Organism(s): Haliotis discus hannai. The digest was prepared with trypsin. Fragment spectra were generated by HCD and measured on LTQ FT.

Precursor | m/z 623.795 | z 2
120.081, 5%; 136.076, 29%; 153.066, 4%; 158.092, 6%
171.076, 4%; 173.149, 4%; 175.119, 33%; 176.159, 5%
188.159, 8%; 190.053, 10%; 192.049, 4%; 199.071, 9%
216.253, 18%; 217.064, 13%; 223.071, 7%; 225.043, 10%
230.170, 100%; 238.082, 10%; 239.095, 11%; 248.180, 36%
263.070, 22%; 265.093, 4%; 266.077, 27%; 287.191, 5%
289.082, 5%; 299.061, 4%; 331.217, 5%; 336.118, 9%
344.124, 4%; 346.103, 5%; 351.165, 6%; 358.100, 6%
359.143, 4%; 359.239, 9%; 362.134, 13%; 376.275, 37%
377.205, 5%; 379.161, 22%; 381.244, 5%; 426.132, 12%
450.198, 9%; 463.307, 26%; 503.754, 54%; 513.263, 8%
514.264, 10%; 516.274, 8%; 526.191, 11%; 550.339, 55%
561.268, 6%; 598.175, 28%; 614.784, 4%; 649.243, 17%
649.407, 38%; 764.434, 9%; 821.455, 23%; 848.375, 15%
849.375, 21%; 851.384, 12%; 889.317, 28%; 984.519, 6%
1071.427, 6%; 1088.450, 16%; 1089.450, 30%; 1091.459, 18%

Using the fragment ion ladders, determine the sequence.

The neutral mass calculated from the precursor m/z 623.795 and charge 2+ is 1245.575 Da.

Reading the y ions from the C-terminus, with water plus a proton (19.018) as the start:
y1 376.275: +357.257 = K(+229.16)
y2 463.307: +87.032 = S
y3 550.339: +87.032 = S
y4 649.407: +99.068 = V
y5 764.434: +115.027 = D
y6 821.455: +57.021 = G
y7 984.519: +163.064 = Y
Delta mass, final y ion to intact peptide (MH+): 262.06 = a gap, perhaps D + M(+15.99), or M + M

b series read N-terminus first; origin at a proton (1.007):
b2 263.070: +262.063 = a gap, perhaps D + M(+15.99), or M + M
b3 426.132: +163.062 = Y
b5 598.175: +172.043 = a gap, perhaps D + G

These singly charged ions give only part of the sequence: [262.063 Da]YGDVSSK(tmt).

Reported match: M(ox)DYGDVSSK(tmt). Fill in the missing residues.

M(ox)D weighs 262.062, for the gap of 262.063.
The whole peptide comes to 1245.575 Da, against 1245.575 measured.

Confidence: 0.99
Assigned peaks: imm. Y (136.08); b(2)-CH4SO (199.07); tag ion (230.17); b(2) (263.07); DYG internal (336.12); b(3)-CH4SO (362.13); y(1) (376.28); b(3) (426.13); y(2) (463.31); y(3) (550.34); b(5) (598.18); precursor-H2O^2+ (614.78); y(4) (649.41); y(5) (764.43); y(6) (821.46); y(7) (984.52)